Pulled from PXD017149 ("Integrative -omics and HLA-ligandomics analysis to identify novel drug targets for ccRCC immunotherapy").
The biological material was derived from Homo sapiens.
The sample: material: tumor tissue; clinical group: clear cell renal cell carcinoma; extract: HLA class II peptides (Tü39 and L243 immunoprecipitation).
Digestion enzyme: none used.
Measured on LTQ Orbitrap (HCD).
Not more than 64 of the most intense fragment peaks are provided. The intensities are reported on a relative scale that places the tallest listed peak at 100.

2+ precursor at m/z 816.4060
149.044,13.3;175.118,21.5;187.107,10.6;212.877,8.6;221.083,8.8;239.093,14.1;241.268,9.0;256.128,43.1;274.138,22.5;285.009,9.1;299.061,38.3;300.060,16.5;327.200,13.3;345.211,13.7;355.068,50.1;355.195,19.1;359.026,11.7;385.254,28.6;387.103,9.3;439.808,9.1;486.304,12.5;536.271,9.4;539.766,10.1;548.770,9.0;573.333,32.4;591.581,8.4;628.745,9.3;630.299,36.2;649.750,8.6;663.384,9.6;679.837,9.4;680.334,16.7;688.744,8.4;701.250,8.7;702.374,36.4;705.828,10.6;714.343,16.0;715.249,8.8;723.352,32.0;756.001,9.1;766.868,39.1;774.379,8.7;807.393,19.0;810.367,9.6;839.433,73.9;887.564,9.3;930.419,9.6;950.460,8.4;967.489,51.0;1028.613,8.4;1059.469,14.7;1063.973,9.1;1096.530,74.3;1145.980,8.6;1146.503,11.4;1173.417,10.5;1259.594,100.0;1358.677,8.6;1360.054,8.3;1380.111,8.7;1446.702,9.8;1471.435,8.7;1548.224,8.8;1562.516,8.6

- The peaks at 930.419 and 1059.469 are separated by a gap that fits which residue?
  The gap comes to 129.050. The residue that fits is glutamate (E), residue mass 129.043.

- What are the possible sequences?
  * VSSVYEQHESTPLR - 99%

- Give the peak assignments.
  175.118 = y1, 187.107 = b2, 256.128 = b3-H2O, 274.138 = b3, 355.195 = b4-H2O, 385.254 = y3, 486.304 = y4, 536.271 = b5, 539.766 = y9-H2O^2, 548.770 = y9^2, 573.333 = y5, 630.299 = y10^2, 679.837 = y11^2, 702.374 = y6, 714.343 = y12-H2O^2, 723.352 = y12^2, 766.868 = y13^2, 807.393 = p-H2O^2, 839.433 = y7, 930.419 = b8, 950.460 = y8-NH3, 967.489 = y8, 1059.469 = b9, 1096.530 = y9, 1146.503 = b10, 1259.594 = y10, 1358.677 = y11